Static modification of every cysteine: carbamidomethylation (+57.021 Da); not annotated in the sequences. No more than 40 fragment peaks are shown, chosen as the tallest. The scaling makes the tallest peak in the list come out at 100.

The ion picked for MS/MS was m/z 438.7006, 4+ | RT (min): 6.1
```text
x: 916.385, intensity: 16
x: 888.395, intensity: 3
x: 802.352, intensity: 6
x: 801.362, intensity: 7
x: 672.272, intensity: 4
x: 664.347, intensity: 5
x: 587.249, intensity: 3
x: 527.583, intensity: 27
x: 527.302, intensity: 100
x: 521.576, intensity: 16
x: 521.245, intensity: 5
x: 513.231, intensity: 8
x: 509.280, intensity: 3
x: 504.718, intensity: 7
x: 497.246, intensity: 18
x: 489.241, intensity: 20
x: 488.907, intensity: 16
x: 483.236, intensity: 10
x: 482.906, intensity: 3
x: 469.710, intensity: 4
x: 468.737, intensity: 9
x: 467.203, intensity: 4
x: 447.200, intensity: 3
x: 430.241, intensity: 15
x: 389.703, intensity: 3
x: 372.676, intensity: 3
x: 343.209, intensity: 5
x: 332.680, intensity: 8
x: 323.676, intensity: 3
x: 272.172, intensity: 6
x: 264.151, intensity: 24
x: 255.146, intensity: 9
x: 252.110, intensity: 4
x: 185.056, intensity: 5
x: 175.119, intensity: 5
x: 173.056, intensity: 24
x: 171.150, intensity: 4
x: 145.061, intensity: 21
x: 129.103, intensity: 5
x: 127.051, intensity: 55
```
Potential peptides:
1) GDDGRGGGSGGTNHPSAPR, 99%
Theoretical neutral mass: 1750.7731 Da
Mass error: +0.1 ppm
Explained intensity: 41%
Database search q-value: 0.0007
Species: Mus musculus
Residues the ladder does not order: G1-D2, G4-G8, G11-T12
Interpreted peaks:
```text
x: 916.385, intensity: 16, annotation: ?
x: 888.395, intensity: 3, annotation: ?
x: 802.352, intensity: 6, annotation: ?
x: 801.362, intensity: 7, annotation: ?
x: 672.272, intensity: 4, annotation: b8
x: 664.347, intensity: 5, annotation: y6
x: 587.249, intensity: 3, annotation: ?
x: 527.583, intensity: 27, annotation: ?
x: 527.302, intensity: 100, annotation: ?
x: 521.576, intensity: 16, annotation: ?
x: 521.245, intensity: 5, annotation: ?
x: 513.231, intensity: 8, annotation: ?
x: 509.280, intensity: 3, annotation: y5-H2O
x: 504.718, intensity: 7, annotation: ?
x: 497.246, intensity: 18, annotation: y10^2
x: 489.241, intensity: 20, annotation: y16^3 iso1
x: 488.907, intensity: 16, annotation: y16^3
x: 483.236, intensity: 10, annotation: ?
x: 482.906, intensity: 3, annotation: ?
x: 469.710, intensity: 4, annotation: ?
x: 468.737, intensity: 9, annotation: y9^2
x: 467.203, intensity: 4, annotation: ?
x: 447.200, intensity: 3, annotation: ?
x: 430.241, intensity: 15, annotation: y4
x: 389.703, intensity: 3, annotation: y7^2
x: 372.676, intensity: 3, annotation: ?
x: 343.209, intensity: 5, annotation: y3
x: 332.680, intensity: 8, annotation: y6^2
x: 323.676, intensity: 3, annotation: y6-H2O^2
x: 272.172, intensity: 6, annotation: y2
x: 264.151, intensity: 24, annotation: y5^2
x: 255.146, intensity: 9, annotation: y2-NH3
x: 252.110, intensity: 4, annotation: NH internal
x: 185.056, intensity: 5, annotation: ?
x: 175.119, intensity: 5, annotation: y1
x: 173.056, intensity: 24, annotation: b2
x: 171.150, intensity: 4, annotation: ?
x: 145.061, intensity: 21, annotation: a2
x: 129.103, intensity: 5, annotation: ?
x: 127.051, intensity: 55, annotation: ?
```

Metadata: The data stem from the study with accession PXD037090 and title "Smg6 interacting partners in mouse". The sample material stems from Mus musculus. Digest: trypsin. Measured on LTQ Orbitrap Elite (HCD).